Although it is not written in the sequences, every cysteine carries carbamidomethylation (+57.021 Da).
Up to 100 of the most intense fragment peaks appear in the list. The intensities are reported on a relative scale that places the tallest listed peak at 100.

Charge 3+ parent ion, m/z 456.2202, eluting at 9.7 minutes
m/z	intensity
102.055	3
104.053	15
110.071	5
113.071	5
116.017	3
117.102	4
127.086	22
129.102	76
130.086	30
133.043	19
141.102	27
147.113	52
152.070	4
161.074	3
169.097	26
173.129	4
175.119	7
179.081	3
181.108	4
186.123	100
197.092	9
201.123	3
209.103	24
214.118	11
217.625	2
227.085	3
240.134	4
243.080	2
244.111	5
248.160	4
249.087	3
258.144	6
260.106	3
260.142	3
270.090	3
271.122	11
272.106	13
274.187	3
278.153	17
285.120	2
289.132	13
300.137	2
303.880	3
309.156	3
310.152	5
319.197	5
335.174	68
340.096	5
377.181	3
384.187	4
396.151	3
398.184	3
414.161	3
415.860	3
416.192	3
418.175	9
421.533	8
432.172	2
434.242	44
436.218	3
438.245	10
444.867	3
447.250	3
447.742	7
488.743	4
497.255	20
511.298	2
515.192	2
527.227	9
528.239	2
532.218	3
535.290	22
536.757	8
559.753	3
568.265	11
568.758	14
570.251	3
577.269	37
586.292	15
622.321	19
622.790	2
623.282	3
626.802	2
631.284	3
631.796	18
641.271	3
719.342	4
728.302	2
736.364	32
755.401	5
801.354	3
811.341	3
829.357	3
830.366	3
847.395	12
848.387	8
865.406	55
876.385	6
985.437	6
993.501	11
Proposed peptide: NVCKENSTVGMK
Assignment confidence: very high, 99%
Mods: only the fixed ones
Chemical formula: C54H95N17O20S2
Calculated monoisotopic mass: 1365.6381 Da
Precursor mass error: +0.5 ppm
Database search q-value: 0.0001
From protein: Inactive ADP-ribosyltransferase ARH2 (ADPRHL1, Q8NDY3)
Residues: 21-32
Precursor neutral mass: 1365.639 Da
Order not shown by the fragments: none
Fragment assignments:
* 102.055 = imm(E)
* 104.053 = imm(M)
* 129.102 = y1-H2O
* 130.086 = y1-NH3
* 133.043 = imm(C(cam))
* 147.113 = y1
* 173.129 = int TV-CO
* 186.123 = a2
* 197.092 = b2-NH3
* 201.123 = int TV
* 214.118 = b2
* 217.625 = y4++
* 240.134 = int KE-H2O
* 258.144 = int KE
* 260.106 = int VC
* 260.142 = y2-H2O
* 278.153 = y2
* 289.132 = int CK
* 335.174 = y3
* 418.175 = int CKE
* 432.172 = int ENST
* 434.242 = y4
* 488.743 = y9-NH3++
* 497.255 = y9++
* 532.218 = int CKEN
* 535.290 = y5
* 568.265 = y10-H2O++
* 568.758 = y10-NH3++
* 577.269 = y10++
* 622.321 = y6
* 626.802 = y11++
* 631.284 = b5
* 719.342 = y7-NH3
* 728.302 = b6-NH3
* 736.364 = y7
* 847.395 = y8-H2O
* 848.387 = y8-NH3
* 865.406 = y8
* 993.501 = y9

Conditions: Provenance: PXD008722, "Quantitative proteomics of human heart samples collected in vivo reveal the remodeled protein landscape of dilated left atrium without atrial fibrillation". This one is from Homo sapiens. Enzyme used for proteolysis: trypsin. The spectra come from Q Exactive, and fragmentation was by HCD.